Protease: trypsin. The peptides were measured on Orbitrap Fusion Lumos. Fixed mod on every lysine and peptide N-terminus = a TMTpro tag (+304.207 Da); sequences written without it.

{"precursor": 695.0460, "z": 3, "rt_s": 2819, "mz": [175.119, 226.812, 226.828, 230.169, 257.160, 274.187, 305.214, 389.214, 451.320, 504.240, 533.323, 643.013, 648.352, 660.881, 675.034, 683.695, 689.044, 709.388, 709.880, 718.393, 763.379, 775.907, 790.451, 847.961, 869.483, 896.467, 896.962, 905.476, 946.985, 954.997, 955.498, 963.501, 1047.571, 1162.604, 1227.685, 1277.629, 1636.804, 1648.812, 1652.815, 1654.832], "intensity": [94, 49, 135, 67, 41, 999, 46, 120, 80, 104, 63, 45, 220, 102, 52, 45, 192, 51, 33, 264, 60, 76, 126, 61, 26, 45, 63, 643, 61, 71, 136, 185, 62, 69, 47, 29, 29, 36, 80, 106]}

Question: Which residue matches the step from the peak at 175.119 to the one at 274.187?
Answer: Gap of 99.068 observed, consistent with residue mass 99.068 for valine (V).

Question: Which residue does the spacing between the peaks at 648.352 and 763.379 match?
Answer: With a residue mass of 115.027, aspartate (D) matches the gap of 115.027.

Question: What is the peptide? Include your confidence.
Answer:
- LDDDRIKDDDVR - 0.99

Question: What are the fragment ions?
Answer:
mz,ion
175.119,y1
257.160,y2-NH3
274.187,y2
305.214,whole tag
389.214,y3
504.240,y4
533.323,b2
648.352,b3
660.881,y8^2
689.044,precursor-H2O^3
709.388,y9-H2O^2
709.880,y9-NH3^2
718.393,y9^2
763.379,b4
775.907,y10^2
790.451,b8^2
847.961,b9^2
896.467,b10-H2O^2
896.962,b10-NH3^2
905.476,b10^2
1648.812,y11-NH3

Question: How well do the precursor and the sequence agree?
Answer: By calculation the m/z is 695.0474, which means an error of -2.0 ppm.

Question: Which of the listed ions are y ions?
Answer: y1, y2, y3, y4, y8, y9 and y10.

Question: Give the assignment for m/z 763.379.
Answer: Peak at m/z 763.379, assigned b4: the first 4 residues (LDDD), charge 1+.